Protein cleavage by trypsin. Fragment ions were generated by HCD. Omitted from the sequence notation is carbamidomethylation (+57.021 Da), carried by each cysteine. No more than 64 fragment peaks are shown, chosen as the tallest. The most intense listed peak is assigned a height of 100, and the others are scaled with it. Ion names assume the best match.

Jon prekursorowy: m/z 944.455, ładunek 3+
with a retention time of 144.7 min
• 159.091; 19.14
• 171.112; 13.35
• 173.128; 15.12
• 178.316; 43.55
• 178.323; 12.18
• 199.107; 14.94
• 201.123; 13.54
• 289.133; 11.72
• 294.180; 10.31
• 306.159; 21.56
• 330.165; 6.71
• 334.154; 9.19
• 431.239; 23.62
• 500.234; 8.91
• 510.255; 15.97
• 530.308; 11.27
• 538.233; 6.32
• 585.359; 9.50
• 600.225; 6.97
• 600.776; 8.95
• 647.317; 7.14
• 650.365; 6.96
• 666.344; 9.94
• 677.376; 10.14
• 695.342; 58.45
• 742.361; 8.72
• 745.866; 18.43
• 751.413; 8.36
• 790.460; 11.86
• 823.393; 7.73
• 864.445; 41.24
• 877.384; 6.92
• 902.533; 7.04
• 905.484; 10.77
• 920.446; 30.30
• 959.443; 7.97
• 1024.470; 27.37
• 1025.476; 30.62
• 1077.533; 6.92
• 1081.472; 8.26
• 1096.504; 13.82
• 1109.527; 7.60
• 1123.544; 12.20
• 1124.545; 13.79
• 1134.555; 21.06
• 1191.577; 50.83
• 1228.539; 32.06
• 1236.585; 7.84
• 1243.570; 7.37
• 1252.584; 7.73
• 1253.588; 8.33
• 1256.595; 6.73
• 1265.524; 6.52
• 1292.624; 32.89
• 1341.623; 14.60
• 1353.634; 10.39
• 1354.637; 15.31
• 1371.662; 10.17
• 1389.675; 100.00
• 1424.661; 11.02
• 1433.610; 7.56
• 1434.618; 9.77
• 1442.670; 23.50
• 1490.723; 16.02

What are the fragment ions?
y2 294.18 | y3 431.24 | y4 530.31 | y5 677.38 | y6 790.46 | y7 905.48 | y9 1077.53 | y10 1134.56 | y11 1191.58 | y12 1292.62 | y13 1389.68 | y13(2+) 695.34 | y14 1490.72 | y14(2+) 745.87 | b2 334.15 | b7 877.38 | b9 1081.47 | b10 1228.54 | b11 1341.62 | b12 1442.67 | y13-H2O 1371.66 | b12-H2O 1424.66 | a2 306.16 | TP-CO internal 171.11 | TP internal 199.11 | immonium W 159.09

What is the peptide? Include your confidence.
#1 WFNDEKGFGFITPTGGGDDLFVHFK: 99%

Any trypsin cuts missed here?
Yes, 1; the enzyme did not cut after K6.

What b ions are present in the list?
b2, b7, b9, b10, b11 and b12.